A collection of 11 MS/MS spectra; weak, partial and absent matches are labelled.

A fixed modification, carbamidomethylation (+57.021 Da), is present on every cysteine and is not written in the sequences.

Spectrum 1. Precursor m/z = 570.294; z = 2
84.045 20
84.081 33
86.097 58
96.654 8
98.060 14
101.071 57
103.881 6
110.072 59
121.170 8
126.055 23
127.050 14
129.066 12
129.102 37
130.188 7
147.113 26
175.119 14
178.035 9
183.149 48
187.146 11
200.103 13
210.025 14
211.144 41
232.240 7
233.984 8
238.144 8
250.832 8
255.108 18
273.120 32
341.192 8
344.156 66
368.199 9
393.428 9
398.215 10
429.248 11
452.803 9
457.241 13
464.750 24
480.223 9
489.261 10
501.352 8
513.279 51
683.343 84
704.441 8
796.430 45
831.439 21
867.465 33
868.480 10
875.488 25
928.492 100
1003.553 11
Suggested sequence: GSQAILGDGHGK
Assignment confidence: 0.99
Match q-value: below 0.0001
Assigned peaks: 84.05 Q-NH3 immonium | 84.08 K-NH3 immonium | 86.10 L/I immonium | 101.07 Q immonium | 110.07 H immonium | 127.05 b2-H2O+ | 129.10 y1-H2O+ | 147.11 y1+ | 200.10 int(QA) | 255.11 b3-H2O+ | 273.12 b3+ | 341.19 y3+ | 344.16 b4+ | 398.22 y4+ | 429.25 a5+ | 457.24 b5+ | 489.26 y10-H2O++ | 683.34 y7+ | 796.43 y8+ | 867.47 y9+

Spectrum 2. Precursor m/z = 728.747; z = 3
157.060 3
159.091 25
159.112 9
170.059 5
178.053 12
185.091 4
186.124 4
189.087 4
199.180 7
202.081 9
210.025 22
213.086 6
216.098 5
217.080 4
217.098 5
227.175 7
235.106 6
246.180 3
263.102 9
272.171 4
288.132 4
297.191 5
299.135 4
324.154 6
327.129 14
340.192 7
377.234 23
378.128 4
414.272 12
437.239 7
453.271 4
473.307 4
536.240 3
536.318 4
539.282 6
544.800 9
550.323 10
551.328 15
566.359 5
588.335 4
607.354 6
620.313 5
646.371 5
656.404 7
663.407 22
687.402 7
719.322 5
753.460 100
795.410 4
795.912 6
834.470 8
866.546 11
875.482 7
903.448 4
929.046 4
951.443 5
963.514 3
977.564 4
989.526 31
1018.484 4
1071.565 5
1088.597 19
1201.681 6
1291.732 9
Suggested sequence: ETPPELILPDNVLPGGKPVAK
Assignment confidence: 0.90
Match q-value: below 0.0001
Assigned peaks: 159.11 y3++ | 213.09 b2-H2O+ | 324.15 int(PPE) | 327.13 int(PDN) | 377.23 y8++ | 414.27 y4+ | 437.24 int(PPEL) | 453.27 int(PELI) | 536.24 b5-H2O+ | 536.32 int(PGGKPV) | 539.28 int(PDNVL) | 550.32 int(PPELI) | 646.37 y13++ | 656.40 y7+ | 663.41 int(PPELIL) | 753.46 y8+ | 866.55 y9+ | 875.48 b8-H2O+ | 929.05 y18++ | 977.56 y19++ | 1291.73 y13+

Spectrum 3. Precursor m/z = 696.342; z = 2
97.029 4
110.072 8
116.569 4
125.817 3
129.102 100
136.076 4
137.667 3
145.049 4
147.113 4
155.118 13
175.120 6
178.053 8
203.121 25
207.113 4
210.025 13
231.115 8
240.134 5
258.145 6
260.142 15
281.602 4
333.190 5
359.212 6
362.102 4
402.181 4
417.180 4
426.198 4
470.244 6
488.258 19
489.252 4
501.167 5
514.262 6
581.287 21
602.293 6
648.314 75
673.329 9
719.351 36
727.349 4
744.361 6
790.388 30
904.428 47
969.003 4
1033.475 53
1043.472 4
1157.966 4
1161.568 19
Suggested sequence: VMKENAAPMSASR
Assignment confidence: 0.99
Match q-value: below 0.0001
Assigned peaks: 175.12 y1+ | 203.12 a2+ | 231.12 b2+ | 240.13 int(AAP) | 258.15 int(KE) | 260.14 int(MK) | 333.19 y3+ | 359.21 b3+ | 470.24 b4-H2O+ | 488.26 b4+ | 581.29 y11++ | 602.29 b5+ | 648.31 y6+ | 673.33 b6+ | 719.35 y7+ | 727.35 b7-NH3+ | 744.36 b7+ | 790.39 y8+ | 904.43 y9+ | 1033.48 y10+ | 1161.57 y11+

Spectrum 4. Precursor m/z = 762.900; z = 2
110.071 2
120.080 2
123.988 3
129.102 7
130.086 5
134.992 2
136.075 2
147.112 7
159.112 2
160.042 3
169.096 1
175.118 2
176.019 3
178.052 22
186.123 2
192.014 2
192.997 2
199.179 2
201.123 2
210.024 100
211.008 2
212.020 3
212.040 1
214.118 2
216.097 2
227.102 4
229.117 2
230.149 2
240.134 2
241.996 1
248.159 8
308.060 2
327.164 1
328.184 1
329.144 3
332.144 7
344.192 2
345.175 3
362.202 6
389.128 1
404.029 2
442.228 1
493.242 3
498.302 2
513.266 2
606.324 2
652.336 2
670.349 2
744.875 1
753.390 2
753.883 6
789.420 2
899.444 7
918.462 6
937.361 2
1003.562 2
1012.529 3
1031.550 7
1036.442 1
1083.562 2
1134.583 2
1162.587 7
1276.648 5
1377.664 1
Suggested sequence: NVDLAIGAVTHCVR
Assignment confidence: 0.85
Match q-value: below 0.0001
Assigned peaks: 110.07 H immonium | 175.12 y1+ | 186.12 a2+ | 214.12 b2+ | 329.14 b3+ | 442.23 b4+ | 513.27 b5+ | 753.88 prec-H2O++ | 899.44 y8+ | 1012.53 y9+ | 1083.56 y10+

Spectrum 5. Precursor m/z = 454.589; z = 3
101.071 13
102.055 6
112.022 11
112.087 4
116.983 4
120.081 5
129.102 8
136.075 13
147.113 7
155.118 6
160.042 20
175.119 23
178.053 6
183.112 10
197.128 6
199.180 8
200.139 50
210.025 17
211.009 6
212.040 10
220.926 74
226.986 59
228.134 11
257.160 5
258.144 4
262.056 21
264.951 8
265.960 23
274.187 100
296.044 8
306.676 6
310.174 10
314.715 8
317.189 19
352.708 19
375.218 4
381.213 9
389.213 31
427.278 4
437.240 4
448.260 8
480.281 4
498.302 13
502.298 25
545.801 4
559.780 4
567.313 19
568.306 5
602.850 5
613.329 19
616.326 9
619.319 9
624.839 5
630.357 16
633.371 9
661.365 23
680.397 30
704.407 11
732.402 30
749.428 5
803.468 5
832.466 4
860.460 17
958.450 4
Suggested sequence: LLRDYAQIDVR
Assignment confidence: 0.99
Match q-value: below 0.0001
Assigned peaks: 101.07 Q immonium | 112.09 R-NH3 immonium | 136.08 Y immonium | 175.12 y1+ | 199.18 a2+ | 257.16 y2-NH3+ | 274.19 y2+ | 306.68 y5-H2O++ | 389.21 y3+ | 498.30 b4+ | 502.30 y4+ | 559.78 y9-NH3++ | 613.33 y5-NH3+ | 616.33 y10-NH3++ | 624.84 y10++ | 630.36 y5+ | 633.37 a5+ | 661.37 b5+ | 704.41 a6+ | 732.40 b6+ | 832.47 a7+ | 860.46 b7+

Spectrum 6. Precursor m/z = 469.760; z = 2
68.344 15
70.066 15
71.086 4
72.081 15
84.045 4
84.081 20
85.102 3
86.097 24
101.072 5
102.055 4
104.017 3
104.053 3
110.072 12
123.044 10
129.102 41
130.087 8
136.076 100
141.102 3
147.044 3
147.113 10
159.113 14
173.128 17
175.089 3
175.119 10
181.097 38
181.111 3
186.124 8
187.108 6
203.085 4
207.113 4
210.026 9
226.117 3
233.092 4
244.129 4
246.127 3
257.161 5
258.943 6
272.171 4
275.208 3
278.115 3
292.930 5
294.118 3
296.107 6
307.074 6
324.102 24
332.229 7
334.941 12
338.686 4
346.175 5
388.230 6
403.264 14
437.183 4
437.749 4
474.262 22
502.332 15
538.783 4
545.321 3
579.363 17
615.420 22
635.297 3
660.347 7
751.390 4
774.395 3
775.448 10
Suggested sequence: YCIVAGKK
Assignment confidence: 0.99
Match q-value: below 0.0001
Assigned peaks: 72.08 V immonium | 84.08 K-NH3 immonium | 86.10 L/I immonium | 129.10 y1-H2O+ | 130.09 y1-NH3+ | 136.08 Y immonium | 147.11 y1+ | 186.12 int(GK) | 257.16 int(AGK) | 275.21 y2+ | 296.11 a2+ | 324.10 b2+ | 332.23 y3+ | 388.23 y7++ | 403.26 y4+ | 437.18 b3+ | 502.33 y5+ | 615.42 y6+ | 774.40 b7-H2O+ | 775.45 y7+

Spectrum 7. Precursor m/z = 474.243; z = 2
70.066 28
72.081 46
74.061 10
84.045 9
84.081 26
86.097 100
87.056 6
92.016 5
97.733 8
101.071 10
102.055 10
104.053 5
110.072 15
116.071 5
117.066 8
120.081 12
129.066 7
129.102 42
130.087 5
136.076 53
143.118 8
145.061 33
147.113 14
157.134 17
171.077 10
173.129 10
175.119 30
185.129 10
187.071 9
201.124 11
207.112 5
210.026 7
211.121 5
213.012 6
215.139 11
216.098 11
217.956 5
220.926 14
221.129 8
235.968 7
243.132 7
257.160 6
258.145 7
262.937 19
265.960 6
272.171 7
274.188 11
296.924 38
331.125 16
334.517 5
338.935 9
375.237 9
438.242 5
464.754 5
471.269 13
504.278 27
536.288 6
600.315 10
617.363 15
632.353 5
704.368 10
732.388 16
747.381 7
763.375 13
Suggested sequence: SGADIETVR
Assignment confidence: 0.99
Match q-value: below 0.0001
Assigned peaks: 72.08 V immonium | 74.06 T immonium | 84.05 E-H2O immonium | 86.10 L/I immonium | 102.06 E immonium | 117.07 a2+ | 145.06 b2+ | 175.12 y1+ | 216.10 b3+ | 257.16 y2-NH3+ | 274.19 y2+ | 331.13 b4+ | 375.24 y3+ | 504.28 y4+ | 617.36 y5+ | 732.39 y6+

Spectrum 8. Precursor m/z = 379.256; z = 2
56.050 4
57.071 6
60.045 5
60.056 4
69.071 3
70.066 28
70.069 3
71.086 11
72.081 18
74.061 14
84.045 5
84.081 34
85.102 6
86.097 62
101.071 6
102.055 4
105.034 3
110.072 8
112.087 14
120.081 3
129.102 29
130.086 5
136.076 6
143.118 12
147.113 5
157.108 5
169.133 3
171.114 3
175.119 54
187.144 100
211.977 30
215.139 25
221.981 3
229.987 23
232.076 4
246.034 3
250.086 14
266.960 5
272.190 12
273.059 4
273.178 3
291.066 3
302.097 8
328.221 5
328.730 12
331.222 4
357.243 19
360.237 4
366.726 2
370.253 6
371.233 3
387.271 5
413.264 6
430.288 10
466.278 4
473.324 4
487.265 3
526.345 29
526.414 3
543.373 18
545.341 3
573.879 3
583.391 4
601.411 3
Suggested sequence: KGGKLVR
Assignment confidence: 0.35
Assigned peaks: 72.08 V immonium | 84.08 K-NH3 immonium | 86.10 L/I immonium | 112.09 R-NH3 immonium | 157.11 y1-H2O+ | 175.12 y1+ | 370.25 prec-H2O++ | 371.23 b4+ | 387.27 y3+ | 583.39 b6+

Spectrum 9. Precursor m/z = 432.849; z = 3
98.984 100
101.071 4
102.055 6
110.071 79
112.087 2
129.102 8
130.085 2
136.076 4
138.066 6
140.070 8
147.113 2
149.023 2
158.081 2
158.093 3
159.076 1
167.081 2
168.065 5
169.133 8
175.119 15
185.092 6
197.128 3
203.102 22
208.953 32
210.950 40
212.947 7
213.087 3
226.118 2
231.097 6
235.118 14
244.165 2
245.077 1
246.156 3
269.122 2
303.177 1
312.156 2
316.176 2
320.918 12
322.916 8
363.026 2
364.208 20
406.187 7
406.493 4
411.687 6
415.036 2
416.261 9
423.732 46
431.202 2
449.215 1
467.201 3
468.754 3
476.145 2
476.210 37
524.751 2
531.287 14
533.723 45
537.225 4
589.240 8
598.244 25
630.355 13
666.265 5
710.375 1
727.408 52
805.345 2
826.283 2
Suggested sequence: TEDEREMCAR
Assignment confidence: 0.99
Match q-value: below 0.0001
Assigned peaks: 102.06 E immonium | 112.09 R-NH3 immonium | 158.09 y1-NH3+ | 175.12 y1+ | 203.10 a2+ | 213.09 b2-H2O+ | 231.10 b2+ | 246.16 y2+ | 406.19 y3+ | 411.69 y6++ | 467.20 y7-H2O++ | 476.21 y7++ | 533.72 y8++ | 537.23 y4+ | 589.24 y9-H2O++ | 598.24 y9++ | 666.27 y5+ | 805.35 y6-NH3+

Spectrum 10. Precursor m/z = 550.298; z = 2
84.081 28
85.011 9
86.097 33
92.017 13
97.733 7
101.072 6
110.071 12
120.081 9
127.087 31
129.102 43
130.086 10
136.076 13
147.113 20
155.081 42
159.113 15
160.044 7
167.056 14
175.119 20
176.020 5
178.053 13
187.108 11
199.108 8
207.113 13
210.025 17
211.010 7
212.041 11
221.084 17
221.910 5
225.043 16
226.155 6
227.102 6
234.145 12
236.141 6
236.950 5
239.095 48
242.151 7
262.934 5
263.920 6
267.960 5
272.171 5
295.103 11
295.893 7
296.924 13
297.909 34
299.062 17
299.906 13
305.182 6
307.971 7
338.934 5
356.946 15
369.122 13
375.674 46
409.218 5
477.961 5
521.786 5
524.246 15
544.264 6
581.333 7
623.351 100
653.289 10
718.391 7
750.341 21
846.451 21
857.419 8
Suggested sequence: GPVGAHYLASK
Assignment confidence: 0.99
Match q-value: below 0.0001
Assigned peaks: 84.08 K-NH3 immonium | 86.10 L/I immonium | 110.07 H immonium | 127.09 a2+ | 129.10 y1-H2O+ | 130.09 y1-NH3+ | 136.08 Y immonium | 147.11 y1+ | 155.08 b2+ | 226.16 a3+ | 234.15 y2+ | 236.14 b3-H2O+ | 305.18 y3+ | 521.79 y10++ | 581.33 y5+ | 718.39 y6+ | 846.45 y8+

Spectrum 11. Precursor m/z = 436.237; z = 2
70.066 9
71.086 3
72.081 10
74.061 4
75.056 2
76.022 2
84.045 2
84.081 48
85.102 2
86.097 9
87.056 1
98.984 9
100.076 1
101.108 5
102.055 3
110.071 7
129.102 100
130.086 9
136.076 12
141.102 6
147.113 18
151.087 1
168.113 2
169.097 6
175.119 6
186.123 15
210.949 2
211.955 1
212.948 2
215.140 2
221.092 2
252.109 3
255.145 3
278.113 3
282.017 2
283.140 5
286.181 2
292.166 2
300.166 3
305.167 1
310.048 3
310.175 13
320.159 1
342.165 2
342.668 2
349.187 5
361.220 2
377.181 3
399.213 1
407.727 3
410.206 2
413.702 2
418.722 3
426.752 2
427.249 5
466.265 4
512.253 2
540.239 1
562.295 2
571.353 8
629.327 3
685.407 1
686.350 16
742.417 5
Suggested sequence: GKGYGVYK
Assignment confidence: 0.99
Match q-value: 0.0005
Assigned peaks: 72.08 V immonium | 84.08 K-NH3 immonium | 101.11 K immonium | 129.10 y1-H2O+ | 130.09 y1-NH3+ | 136.08 Y immonium | 147.11 y1+ | 168.11 b2-H2O+ | 169.10 b2-NH3+ | 186.12 b2+ | 278.11 int(GYG) | 292.17 y2-H2O+ | 310.18 y2+ | 320.16 int(YGV) | 349.19 int(KGY) | 377.18 int(GYGV) | 399.21 y7-NH3++ | 407.73 y7++ | 466.27 y4+ | 562.30 b6+ | 629.33 y5+ | 686.35 y6+

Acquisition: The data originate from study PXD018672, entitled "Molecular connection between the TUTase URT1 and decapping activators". The sample was sourced from Arabidopsis thaliana. Digestion enzyme: trypsin.